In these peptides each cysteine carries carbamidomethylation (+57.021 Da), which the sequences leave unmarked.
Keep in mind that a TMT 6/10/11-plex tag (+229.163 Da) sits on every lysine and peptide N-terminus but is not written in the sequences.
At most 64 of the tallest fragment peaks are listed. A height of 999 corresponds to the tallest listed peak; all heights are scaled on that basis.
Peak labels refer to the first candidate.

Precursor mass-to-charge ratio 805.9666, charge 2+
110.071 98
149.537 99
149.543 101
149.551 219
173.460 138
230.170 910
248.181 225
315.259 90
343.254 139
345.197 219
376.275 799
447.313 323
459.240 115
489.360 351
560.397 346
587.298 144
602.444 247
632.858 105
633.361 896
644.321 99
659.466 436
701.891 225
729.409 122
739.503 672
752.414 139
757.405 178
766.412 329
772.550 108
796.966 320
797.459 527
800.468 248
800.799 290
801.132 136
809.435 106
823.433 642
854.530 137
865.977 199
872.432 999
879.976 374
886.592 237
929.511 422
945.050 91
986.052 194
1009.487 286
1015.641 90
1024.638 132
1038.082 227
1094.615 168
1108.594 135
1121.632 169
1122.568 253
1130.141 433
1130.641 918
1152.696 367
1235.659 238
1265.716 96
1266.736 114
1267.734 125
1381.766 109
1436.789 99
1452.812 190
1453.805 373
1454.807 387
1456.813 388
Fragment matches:
y1 376.28
y2 489.36
y3 602.44
y4 739.50
y5 854.53
y7 1024.64
y8 1152.70
y9 1266.74
b1 345.20
b2 459.24
b3 587.30
b4 644.32
b5 757.41
b6 872.43
b7 1009.49
b8 1122.57
b9 1235.66
a5 729.41
p-H2O^2+ 796.97
p-NH3^2+ 797.46
imm H 110.07
whole tag 230.17
y9 13C 1267.73
Assignment: DNQGLDHLIK, probability 99%
Explained intensity: 41%
Bond coverage: 9 of 9
Protein: Armadillo repeat-containing protein 3 (ARMC3, Q5W041)
Organism: Homo sapiens
Order not shown by the fragments: none
Probably mixed in: LGETYKDHENIVIAK (3+), giving y2 447.31, y3 560.40, y4 659.47, y5 772.55, y6 886.59, y7 1015.64, b7 1265.72

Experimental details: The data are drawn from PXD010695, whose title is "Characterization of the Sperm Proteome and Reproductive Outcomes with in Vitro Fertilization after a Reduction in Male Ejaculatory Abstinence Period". This one is from Homo sapiens. Experimental condition: material: sperm from semen; clinical group: normal. Enzyme: trypsin. The instrument was Orbitrap Fusion, and the fragmentation method was HCD.